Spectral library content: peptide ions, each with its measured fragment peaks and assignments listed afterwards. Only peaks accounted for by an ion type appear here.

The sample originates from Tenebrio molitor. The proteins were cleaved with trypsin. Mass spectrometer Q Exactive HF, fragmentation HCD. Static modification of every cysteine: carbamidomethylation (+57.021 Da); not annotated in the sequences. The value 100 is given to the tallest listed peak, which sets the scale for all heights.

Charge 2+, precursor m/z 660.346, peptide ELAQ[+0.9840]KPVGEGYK
129.102 : 93 <y1-H2O>
130.087 : 14 <y1-NH3>
136.076 : 15 <imm. Y>
147.113 : 26 <y1>
215.139 : 93 <a2>
225.123 : 10 <b2-H2O>
243.135 : 20 <b2>
254.149 : 11 <internal-PVG>
286.176 : 10 <a3>
296.162 : 13 <b3-H2O>
314.173 : 33 <b3>
367.196 : 17 <y3>
539.285 : 13 <y10(2+)>
553.260 : 22 <y5>
595.822 : 8 <y11(2+)>
603.279 : 8 <internal-PVGEGY>
651.341 : 28 <parent-H2O(2+)>
652.331 : 10 <y6>
731.373 : 10 <y7-H2O>
749.383 : 100 <y7>
877.480 : 24 <y8>
1077.555 : 26 <y10>
Reliability: near certain, 99%